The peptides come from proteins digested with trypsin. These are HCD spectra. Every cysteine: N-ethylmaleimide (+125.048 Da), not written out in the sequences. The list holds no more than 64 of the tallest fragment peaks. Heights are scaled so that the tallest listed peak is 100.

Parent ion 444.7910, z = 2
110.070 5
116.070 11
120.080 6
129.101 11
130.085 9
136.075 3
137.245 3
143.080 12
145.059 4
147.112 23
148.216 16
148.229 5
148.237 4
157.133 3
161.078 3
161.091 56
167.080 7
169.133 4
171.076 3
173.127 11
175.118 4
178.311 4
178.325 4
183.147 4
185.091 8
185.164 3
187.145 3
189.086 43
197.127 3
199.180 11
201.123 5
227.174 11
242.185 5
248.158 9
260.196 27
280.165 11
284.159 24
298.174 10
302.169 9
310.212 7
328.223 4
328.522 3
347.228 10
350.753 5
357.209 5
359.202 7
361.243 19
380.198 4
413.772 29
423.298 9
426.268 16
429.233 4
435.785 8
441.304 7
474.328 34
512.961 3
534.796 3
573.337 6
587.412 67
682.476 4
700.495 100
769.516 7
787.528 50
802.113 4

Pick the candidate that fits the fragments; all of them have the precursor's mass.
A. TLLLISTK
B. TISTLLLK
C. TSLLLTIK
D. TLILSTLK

C fits best.

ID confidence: near certain, 99%
Fragment ions: 129.101 y1-H2O+, 130.085 y1-NH3+, 147.112 y1+, 161.091 a2+, 171.076 b2-H2O+, 173.127 int. SL-CO, 189.086 b2+, 199.180 int. LL-CO, 201.123 int. SL, 227.174 int. LL, 242.185 y2-H2O+, 260.196 y2+, 284.159 b3-H2O+, 302.169 b3+, 310.212 int. LLT-H2O, 328.223 int. LLT, 350.753 y6++, 361.243 y3+, 435.785 p-H2O++, 441.304 int. LLLT, 474.328 y4+, 587.412 y5+, 682.476 y6-H2O+, 700.495 y6+, 769.516 y7-H2O+, 787.528 y7+